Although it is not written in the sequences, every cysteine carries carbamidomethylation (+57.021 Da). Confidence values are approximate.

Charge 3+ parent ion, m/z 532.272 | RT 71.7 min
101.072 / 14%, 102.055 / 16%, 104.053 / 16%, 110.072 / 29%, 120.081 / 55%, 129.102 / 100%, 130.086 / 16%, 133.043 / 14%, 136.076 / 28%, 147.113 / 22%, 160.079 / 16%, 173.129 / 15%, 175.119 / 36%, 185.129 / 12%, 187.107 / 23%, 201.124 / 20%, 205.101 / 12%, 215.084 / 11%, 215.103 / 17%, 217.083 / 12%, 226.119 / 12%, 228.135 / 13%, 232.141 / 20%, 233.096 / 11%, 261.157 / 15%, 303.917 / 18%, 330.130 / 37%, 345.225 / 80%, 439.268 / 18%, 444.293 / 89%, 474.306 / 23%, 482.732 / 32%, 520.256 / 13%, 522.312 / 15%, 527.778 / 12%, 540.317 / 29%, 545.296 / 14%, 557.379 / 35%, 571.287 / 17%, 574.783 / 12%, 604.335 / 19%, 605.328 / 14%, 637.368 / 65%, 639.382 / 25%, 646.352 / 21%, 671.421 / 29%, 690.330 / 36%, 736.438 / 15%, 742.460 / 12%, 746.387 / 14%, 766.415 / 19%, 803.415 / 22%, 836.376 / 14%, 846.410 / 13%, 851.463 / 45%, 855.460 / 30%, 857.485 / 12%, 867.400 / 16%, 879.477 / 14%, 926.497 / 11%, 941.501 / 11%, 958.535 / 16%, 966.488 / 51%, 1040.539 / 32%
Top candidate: NRYCLELTEAGLR (0.75); SLRSNSFGGNWKNK (0.10)
Measured neutral mass: 1593.794 Da
Fragment annotation for the first candidate:
101.072 / 14% ?, 102.055 / 16% E immonium, 104.053 / 16% ?, 110.072 / 29% ?, 120.081 / 55% ?, 129.102 / 100% ?, 130.086 / 16% ?, 133.043 / 14% C(cam) immonium, 136.076 / 28% Y immonium, 147.113 / 22% ?, 160.079 / 16% ?, 173.129 / 15% ?, 175.119 / 36% y1, 185.129 / 12% ?, 187.107 / 23% ?, 201.124 / 20% ?, 205.101 / 12% ?, 215.084 / 11% ?, 215.103 / 17% ?, 217.083 / 12% ?, 226.119 / 12% ?, 228.135 / 13% ?, 232.141 / 20% ?, 233.096 / 11% ?, 261.157 / 15% ?, 303.917 / 18% ?, 330.130 / 37% ?, 345.225 / 80% y3, 439.268 / 18% ?, 444.293 / 89% ?, 474.306 / 23% ?, 482.732 / 32% ?, 520.256 / 13% ?, 522.312 / 15% ?, 527.778 / 12% ?, 540.317 / 29% ?, 545.296 / 14% ?, 557.379 / 35% ?, 571.287 / 17% ?, 574.783 / 12% ?, 604.335 / 19% ?, 605.328 / 14% ?, 637.368 / 65% ?, 639.382 / 25% ?, 646.352 / 21% y6, 671.421 / 29% ?, 690.330 / 36% ?, 736.438 / 15% ?, 742.460 / 12% ?, 746.387 / 14% ?, 766.415 / 19% ?, 803.415 / 22% ?, 836.376 / 14% b6, 846.410 / 13% ?, 851.463 / 45% ?, 855.460 / 30% ?, 857.485 / 12% ?, 867.400 / 16% ?, 879.477 / 14% ?, 926.497 / 11% ?, 941.501 / 11% ?, 958.535 / 16% ?, 966.488 / 51% ?, 1040.539 / 32% ?
Likely interfering peptide: KGGPVTVTDANLVLGR, 3+, precursor 532.97. Ions: 232.141 -> y2, 439.268 -> b5, 444.293 -> y4, 540.317 -> b6, 557.379 -> y5, 639.382 -> b7, 671.421 -> y6, 742.460 -> y7, 855.460 -> b9, 857.485 -> y8, 926.497 -> b10, 958.535 -> y9, 1040.539 -> b11

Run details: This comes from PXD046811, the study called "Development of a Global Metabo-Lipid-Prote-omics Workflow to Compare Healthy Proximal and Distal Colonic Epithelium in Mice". This sample is of Mus musculus origin. Digestion was done with trypsin. Instrument and fragmentation method: Q Exactive HF-X, HCD.